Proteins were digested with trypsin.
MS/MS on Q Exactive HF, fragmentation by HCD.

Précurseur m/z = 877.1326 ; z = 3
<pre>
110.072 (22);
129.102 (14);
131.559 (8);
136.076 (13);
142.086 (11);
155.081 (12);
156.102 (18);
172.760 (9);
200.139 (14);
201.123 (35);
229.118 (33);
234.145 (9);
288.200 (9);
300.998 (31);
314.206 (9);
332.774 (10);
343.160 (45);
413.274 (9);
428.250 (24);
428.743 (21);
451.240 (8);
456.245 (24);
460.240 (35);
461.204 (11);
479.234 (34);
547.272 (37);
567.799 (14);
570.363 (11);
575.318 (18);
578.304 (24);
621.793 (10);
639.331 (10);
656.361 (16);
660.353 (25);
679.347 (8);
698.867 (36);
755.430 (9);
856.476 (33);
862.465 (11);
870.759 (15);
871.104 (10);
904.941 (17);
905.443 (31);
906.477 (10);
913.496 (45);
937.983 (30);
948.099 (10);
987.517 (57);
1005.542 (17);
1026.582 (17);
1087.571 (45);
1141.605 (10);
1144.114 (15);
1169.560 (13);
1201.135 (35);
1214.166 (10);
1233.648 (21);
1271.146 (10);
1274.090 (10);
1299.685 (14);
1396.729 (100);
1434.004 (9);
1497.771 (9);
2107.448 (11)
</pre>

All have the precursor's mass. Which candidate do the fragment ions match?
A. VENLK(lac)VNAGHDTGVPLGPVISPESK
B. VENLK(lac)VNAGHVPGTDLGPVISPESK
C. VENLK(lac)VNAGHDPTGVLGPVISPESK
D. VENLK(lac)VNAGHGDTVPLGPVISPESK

Choose B, VENLK(lac)VNAGHVPGTDLGPVISPESK.

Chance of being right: 90%
Ion assignments: [(1396.729, "y14"), (987.517, "y20²⁺"), (913.496, "y9"), (343.160, "b3"), (1087.571, "y21²⁺"), (547.272, "y5"), (698.867, "y14²⁺"), (201.123, "a2"), (1201.135, "y23²⁺"), (460.240, "y4"), (856.476, "y8"), (229.118, "b2"), (937.983, "y19²⁺"), (660.353, "y6"), (428.250, "a4"), (456.245, "b4"), (110.072, "H immonium"), (428.743, "y8²⁺"), (1233.648, "b11"), (1026.582, "y10"), (656.361, "b5"), (1144.114, "y22²⁺"), (129.102, "y1-H2O"), (1299.685, "y13"), (567.799, "b10²⁺"), (155.081, "PG internal"), (1141.605, "y11"), (639.331, "b5-NH3"), (755.430, "b6"), (413.274, "LK(lac)V internal"), (314.206, "LK(lac) internal"), (234.145, "y2")]